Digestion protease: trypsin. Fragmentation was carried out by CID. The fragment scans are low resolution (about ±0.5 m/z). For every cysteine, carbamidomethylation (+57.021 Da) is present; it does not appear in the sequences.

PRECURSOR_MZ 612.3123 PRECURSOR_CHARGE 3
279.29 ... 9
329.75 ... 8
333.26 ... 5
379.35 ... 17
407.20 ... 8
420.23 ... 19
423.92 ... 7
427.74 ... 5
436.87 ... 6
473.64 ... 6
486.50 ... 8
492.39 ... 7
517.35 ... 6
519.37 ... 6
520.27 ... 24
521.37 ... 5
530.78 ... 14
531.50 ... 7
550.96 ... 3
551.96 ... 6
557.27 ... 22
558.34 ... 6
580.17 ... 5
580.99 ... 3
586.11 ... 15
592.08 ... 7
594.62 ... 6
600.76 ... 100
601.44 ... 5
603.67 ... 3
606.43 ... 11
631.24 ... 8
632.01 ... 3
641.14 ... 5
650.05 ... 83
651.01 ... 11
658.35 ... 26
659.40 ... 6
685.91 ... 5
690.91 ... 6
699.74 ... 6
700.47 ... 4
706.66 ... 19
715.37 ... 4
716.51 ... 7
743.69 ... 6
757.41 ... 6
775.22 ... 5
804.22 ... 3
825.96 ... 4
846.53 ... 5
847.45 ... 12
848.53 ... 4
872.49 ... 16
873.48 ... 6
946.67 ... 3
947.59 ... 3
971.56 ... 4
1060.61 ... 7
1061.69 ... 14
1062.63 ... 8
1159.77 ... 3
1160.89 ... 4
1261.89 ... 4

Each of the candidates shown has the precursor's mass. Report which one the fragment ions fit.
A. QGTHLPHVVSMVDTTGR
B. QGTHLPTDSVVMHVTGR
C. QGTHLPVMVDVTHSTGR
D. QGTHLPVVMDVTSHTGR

QGTHLPVMVDVTHSTGR, listed as C. Counting the matched b and y ions gives 7 for A, 8 for B, 18 for C and 15 for D.

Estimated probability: 99%
Fragment annotation: y5++ = 279.29, y6++ = 329.75, y3 = 333.26, y7++ = 379.35, b4-NH3 = 407.20, y4 = 420.23, y8++ = 436.87, y9++ = 486.50, b5-H2O = 519.37, b5-NH3 = 520.27, b5-NH3 M+1 = 521.37, b10-H2O++ = 530.78, y10++ = 551.96, y5 = 557.27, y5 M+1 = 558.34, y11++ = 601.44, y12++ = 650.05, y6 = 658.35, y6 M+1 = 659.40, y13++ = 706.66, b7-H2O = 715.37, y7 = 757.41, b8-NH3 = 847.45, b8-NH3 M+1 = 848.53, y8 = 872.49, y8 M+1 = 873.48, y9 = 971.56